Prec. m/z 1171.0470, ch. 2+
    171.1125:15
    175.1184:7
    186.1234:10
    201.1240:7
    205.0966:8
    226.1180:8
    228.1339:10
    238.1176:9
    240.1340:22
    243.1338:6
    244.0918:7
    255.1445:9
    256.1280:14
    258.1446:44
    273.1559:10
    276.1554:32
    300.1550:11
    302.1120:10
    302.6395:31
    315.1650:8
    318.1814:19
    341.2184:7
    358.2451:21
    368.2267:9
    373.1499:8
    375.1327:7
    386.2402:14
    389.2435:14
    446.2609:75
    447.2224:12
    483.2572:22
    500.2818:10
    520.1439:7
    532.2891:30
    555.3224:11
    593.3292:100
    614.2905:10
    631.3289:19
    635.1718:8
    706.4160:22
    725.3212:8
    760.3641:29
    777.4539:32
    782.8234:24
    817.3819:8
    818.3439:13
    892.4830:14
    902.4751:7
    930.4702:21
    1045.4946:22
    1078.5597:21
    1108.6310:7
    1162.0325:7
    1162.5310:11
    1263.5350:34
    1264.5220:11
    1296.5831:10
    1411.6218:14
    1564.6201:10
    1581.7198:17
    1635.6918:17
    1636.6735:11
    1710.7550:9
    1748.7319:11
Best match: KGSINMEGLDCDWDAIFGLEK
Conf.: confident
Runners-up: none
Calculated mass: 2340.0766 Da
Bonds covered: 17 of 20
Neutral mass: 2340.079 Da
Stretches of unproven order: K1-G2, C11-D12, E20-K21
Peak annotations: 171.1125 is int(GL); 186.1234 is b2; 201.1240 is int(SI); 205.0966 is int(FG); 228.1339 is int(IN); 243.1338 is int(LE); 255.1445 is b3-H2O; 256.1280 is b3-NH3; 258.1446 is y2-H2O; 273.1559 is b3; 276.1554 is y2; 300.1550 is int(EGL); 302.1120 is int(DW); 315.1650 is int(SIN); 318.1814 is int(IFG); 358.2451 is a4; 368.2267 is b4-H2O; 373.1499 is int(WDA); 375.1327 is int(NME); 386.2402 is b4; 389.2435 is y3; 446.2609 is y4; 447.2224 is int(DAIF); 483.2572 is b5-NH3; 500.2818 is b5; 593.3292 is y5; 614.2905 is b6-NH3; 631.3289 is b6; 706.4160 is y6; 725.3212 is b13++; 760.3641 is b7; 777.4539 is y7; 782.8234 is b14++; 817.3819 is b8; 818.3439 is b15++; 892.4830 is y8; 902.4751 is a9; 930.4702 is b9; 1045.4946 is b10; 1078.5597 is y9; 1162.0325 is p-H2O++; 1162.5310 is p-NH3++; 1263.5350 is b12; 1296.5831 is y11; 1411.6218 is y12; 1564.6201 is b14; 1581.7198 is y14; 1635.6918 is b15; 1710.7550 is y15; 1748.7319 is b16

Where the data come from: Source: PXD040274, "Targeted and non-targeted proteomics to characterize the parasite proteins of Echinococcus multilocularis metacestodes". Sample: Echinococcus multilocularis. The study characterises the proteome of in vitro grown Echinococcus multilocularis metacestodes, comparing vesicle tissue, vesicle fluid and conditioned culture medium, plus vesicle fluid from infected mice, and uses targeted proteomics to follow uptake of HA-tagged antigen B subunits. Experimental condition: material: metacestode vesicle tissue; method: nanoLC C18, Q Exactive, data-dependent label-free. Enzyme: trypsin. Fragmentation = HCD.